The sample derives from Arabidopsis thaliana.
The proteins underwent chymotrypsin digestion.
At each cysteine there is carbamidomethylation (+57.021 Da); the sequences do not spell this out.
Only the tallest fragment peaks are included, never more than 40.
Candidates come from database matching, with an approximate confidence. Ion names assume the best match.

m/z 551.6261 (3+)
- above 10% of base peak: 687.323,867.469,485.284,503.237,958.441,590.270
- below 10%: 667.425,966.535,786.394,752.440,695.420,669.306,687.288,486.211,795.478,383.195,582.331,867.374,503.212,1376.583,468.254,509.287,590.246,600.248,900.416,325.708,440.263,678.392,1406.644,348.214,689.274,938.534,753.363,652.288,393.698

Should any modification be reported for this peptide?
No.

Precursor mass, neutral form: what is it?
1651.856 Da, found by subtracting 1.00728 from the m/z and multiplying the difference by 3.

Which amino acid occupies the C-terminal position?
Cysteine (C).

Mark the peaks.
[(503.237, "y4"), (590.270, "y5 +S"), (687.323, "y6 +P"), (786.394, "y7 +V"), (393.698, "y7++"), (958.441, "y9 +GD"), (485.284, "b4"), (582.331, "b5 +P"), (695.420, "b6 +I"), (348.214, "b6++"), (752.440, "b7 +G"), (867.469, "b8 +D"), (966.535, "b9 +V"), (486.211, "y4-NH3"), (669.306, "y6-H2O"), (468.254, "b4-NH3"), (678.392, "b6-NH3"), (667.425, "a6"), (938.534, "a9"), (383.195, "internal PIGD")]

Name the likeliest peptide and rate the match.
TRLNPIGDVPSPRAC - secure

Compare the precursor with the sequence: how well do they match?
Against the calculated m/z of 551.6228, the error is +6.1 ppm.

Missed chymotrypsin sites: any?
1, on the C-terminal side of L3.

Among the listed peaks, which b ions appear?
b4, b5, b6, b7, b8 and b9.

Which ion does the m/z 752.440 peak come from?
It is b7 at m/z 752.440: the first 7 residues (TRLNPIG), charge 1+.